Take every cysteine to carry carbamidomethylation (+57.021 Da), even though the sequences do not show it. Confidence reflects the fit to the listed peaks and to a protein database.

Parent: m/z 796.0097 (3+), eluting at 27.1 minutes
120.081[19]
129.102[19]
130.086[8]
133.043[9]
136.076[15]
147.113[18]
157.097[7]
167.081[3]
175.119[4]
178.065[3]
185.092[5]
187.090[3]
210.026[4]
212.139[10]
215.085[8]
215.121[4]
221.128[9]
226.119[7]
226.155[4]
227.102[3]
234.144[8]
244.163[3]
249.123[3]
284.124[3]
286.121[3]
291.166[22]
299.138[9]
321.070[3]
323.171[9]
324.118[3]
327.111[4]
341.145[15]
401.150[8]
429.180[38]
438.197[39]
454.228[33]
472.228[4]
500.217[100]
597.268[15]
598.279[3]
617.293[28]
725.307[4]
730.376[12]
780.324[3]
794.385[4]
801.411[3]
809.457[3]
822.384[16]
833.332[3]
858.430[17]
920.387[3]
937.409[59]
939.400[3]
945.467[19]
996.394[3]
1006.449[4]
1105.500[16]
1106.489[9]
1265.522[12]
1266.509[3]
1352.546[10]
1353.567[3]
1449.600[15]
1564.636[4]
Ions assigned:
y1 +K: 147.113
y2 +S: 234.144
y3 +G: 291.166
y4 +Y: 454.228
y5 +Y: 617.293
y6 +L: 730.376
y7 +A: 801.411
y8 +G: 858.430
y9 +S: 945.467
y10 +C: 1105.500
y11 +C: 1265.522
y12 +S: 1352.546
y13 +P: 1449.600
y13²⁺: 725.307
y14 +D: 1564.636
b4: 429.180
b5 +A: 500.217
b6 +P: 597.268
b8 +PQ: 822.384
b9 +D: 937.409
y1-H2O: 129.102
y1-NH3: 130.086
b9-NH3: 920.387
a8: 794.385
int PS-CO: 157.097
int PS-H2O: 167.081
int PS: 185.092
int PQ: 226.119
int CC: 321.070
int PPQ: 323.171
int PQD: 341.145
int PPQD: 438.197
Imm-C(cam): 133.043
Imm-Y: 136.076
Top hit: M[Oxidation]LAD[Dehydrated]APPQDPSCCSGALYYGSK (good, 85%)
Modifications: oxidation on M1 and dehydration on D4; Elemental formula: C101H152N26O35S3; Theoretical neutral mass: 2385.0076 Da; Mass error: -0.1 ppm; Matched intensity: 80%; Cleavages seen: 17 of 21; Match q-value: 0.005

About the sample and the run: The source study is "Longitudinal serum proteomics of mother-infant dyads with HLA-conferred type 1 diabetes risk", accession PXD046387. The origin of the sample is Homo sapiens. The sample: material: serum; clinical group: HLA-conferred type 1 diabetes risk. The proteins were cleaved with trypsin. Mass spectrometer: Q Exactive HF. Fragmentation method: HCD.